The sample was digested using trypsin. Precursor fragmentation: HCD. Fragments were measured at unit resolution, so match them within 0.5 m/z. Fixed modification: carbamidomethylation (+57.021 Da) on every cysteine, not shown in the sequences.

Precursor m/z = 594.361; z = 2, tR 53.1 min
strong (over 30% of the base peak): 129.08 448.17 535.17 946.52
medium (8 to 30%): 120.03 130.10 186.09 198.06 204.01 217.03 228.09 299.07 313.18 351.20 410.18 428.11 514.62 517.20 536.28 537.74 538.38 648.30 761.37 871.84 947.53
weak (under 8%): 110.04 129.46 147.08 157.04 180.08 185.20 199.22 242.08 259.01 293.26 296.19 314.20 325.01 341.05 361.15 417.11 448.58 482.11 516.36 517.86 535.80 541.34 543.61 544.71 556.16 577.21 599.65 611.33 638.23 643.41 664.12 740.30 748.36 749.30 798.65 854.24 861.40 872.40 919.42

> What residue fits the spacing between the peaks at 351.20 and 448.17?
Gap 96.97: proline (P), residue mass 97.05.

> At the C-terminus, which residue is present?
K = lysine.

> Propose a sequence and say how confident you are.
IKANLLSPFGK (confidence 99%)

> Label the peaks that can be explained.
120.03 → immonium F
129.08 → y1-H2O
147.08 → y1
186.09 → y2-H2O
204.01 → y2
242.08 → b2
296.19 → b3-NH3
313.18 → b3
351.20 → y3
410.18 → b4-NH3
448.17 → y4
517.20 → y5-H2O
535.17 → y5
537.74 → y10²⁺
648.30 → y6
740.30 → b7
761.37 → y7
946.52 → y9
947.53 → y9 13C